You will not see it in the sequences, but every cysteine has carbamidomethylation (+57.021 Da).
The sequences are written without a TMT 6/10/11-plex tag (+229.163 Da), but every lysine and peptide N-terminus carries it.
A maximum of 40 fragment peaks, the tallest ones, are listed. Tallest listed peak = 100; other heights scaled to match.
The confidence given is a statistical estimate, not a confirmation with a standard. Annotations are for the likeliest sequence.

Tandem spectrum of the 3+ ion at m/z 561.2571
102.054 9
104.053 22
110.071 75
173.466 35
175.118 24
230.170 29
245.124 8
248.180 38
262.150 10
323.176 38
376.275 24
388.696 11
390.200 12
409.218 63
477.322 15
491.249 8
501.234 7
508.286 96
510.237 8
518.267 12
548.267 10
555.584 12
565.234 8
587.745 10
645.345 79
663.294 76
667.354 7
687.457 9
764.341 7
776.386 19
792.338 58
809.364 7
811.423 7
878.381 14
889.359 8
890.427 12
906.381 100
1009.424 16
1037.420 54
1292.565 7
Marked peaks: b6 at 906.381 | y4 at 508.286 | y5 at 645.345 | b4 at 663.294 | Imm-H at 110.071 | y3 at 409.218 | b5 at 792.338 | b7 at 1037.420 | y5++ at 323.176 | cleaved tag at 230.170 | y1 at 175.118 | Imm-M at 104.053 | y6 at 776.386 | a7 at 1009.424 | a6 at 878.381 | parent-NH3+++ at 555.584 | b1 at 390.200 | y7 at 890.427 | y6++ at 388.696 | b3 at 548.267 | y2 at 262.150 | b8++ at 587.745 | Imm-E at 102.054 | y2-NH3 at 245.124 | b2 at 491.249 | b6-NH3 at 889.359 | y8++ at 510.237 | y8-H2O++ at 501.234 | y11 at 1292.565 | a5 at 764.341
Putative IDs: {"CTGDENMHVFSR": 0.99}
Mods: only the fixed ones; Chemical formula: C66[13C]4H109N20[15N]O23S2; Calculated monoisotopic mass: 1680.7551 Da; Share of listed intensity explained: 85%; Cleavages seen: 11 of 11; Species: Chaetomium thermophilum; Residues whose order the peaks leave open: none

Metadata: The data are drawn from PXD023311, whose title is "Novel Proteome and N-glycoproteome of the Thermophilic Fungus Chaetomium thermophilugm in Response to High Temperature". The sample derives from Thermochaetoides thermophila. Sample details: strain: CGMCC 3.17990; material: mycelium; medium: CCM medium; time: 3 days growth; temperature: 30, 50 and 55 °C mixed in one TMT set; fraction: 11. Peptides were generated by digestion with trypsin. Instrument used: Q Exactive Plus. Fragmentation used: HCD.